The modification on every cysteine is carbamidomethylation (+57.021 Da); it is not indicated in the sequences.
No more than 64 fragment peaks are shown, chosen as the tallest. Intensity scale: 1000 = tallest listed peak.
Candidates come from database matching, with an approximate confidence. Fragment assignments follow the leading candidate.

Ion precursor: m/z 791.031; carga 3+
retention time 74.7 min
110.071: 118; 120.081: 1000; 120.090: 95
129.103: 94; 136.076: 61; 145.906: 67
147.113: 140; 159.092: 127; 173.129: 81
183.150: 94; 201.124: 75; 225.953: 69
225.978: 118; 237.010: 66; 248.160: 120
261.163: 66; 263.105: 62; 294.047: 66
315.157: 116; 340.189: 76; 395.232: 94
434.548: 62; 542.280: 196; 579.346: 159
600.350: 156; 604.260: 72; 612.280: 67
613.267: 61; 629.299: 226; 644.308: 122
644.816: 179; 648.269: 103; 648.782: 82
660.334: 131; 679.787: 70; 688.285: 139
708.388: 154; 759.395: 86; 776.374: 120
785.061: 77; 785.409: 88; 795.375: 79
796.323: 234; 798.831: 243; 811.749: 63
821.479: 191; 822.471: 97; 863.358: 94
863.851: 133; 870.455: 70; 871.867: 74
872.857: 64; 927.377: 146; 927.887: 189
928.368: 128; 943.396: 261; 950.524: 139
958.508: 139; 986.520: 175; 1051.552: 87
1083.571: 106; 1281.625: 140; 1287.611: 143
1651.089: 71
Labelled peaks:
y1	147.113
y2	248.160
y3	395.232
y5	579.346
y6	708.388
y7	821.479
y8	950.524
y9	1051.552
y11	1281.625
b8	796.323
b9	943.396
y1-H2O	129.103
immonium H	110.071
immonium F	120.081
Top candidate: IHDSNGDGFFDDTELEALFTK (0.99)
Modified residues: none
Chemical formula: C105H151N25O38
Observed mass: 2370.071 Da
Stretches of unproven order: I1-G8, A17-L18

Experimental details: Biological source: Scophthalmus maximus. Sample conditions: material: liver lipid droplets; time: 48 hours post-injection; treatment: PBS injection (control). Digestion was done with trypsin. Instrument used: Q Exactive HF. Fragmentation used: HCD.